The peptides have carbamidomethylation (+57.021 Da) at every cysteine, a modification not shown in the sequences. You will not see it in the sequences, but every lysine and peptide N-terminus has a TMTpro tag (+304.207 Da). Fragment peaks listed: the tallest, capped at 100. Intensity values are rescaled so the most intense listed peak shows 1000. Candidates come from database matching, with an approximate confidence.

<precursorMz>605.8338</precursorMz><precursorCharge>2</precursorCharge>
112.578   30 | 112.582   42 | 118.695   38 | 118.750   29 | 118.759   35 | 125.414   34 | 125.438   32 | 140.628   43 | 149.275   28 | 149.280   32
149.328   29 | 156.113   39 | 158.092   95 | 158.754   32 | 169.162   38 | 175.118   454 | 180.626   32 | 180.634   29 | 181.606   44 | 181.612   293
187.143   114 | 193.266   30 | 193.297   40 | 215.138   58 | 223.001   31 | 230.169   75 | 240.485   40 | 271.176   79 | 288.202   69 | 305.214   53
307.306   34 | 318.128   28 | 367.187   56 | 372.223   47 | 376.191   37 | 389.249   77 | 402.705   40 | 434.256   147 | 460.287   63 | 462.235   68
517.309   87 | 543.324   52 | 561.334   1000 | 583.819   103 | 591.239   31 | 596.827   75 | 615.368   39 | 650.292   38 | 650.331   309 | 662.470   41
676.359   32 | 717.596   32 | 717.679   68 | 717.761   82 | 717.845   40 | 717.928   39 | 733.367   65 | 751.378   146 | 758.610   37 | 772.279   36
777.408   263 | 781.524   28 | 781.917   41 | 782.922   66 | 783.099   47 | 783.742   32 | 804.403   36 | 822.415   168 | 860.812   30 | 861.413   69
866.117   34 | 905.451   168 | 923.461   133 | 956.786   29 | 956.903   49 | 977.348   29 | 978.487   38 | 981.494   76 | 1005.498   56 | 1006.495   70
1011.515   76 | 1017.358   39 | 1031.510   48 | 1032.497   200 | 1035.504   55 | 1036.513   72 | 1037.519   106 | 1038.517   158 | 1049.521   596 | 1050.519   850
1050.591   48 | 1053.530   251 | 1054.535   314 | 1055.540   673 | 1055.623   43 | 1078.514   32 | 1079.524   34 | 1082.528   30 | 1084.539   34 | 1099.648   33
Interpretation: ETDTATLR (prob. 0.99)
Elemental formula: C44[13C]7H88N12[15N]2O19; Calculated mass: 1209.6526 Da; Precursor mass error: +0.4 ppm; Share of listed intensity explained: 35%; Species: Homo sapiens; Observed mass: 1209.653 Da; Residues the ladder does not order: none
Assignments: 158.09 y1-NH3, 175.12 y1, 271.18 y2-NH3, 288.20 y2, 305.21 tag ion, 318.13 int. TDT, 372.22 y3-NH3, 389.25 y3, 434.26 b1, 460.29 y4, 543.32 y5-H2O, 561.33 y5, 596.83 precursor-H2O^2+, 650.33 b3, 676.36 y6, 733.37 b4-H2O, 751.38 b4, 777.41 y7, 804.40 b5-H2O, 822.42 b5, 905.45 b6-H2O, 923.46 b6

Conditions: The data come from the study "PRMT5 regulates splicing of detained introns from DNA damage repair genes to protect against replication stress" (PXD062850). Organism(s): Homo sapiens. Sample conditions: material: Merkel cell carcinoma cells. The proteins underwent trypsin digestion. Run on Orbitrap Eclipse, fragmented with HCD.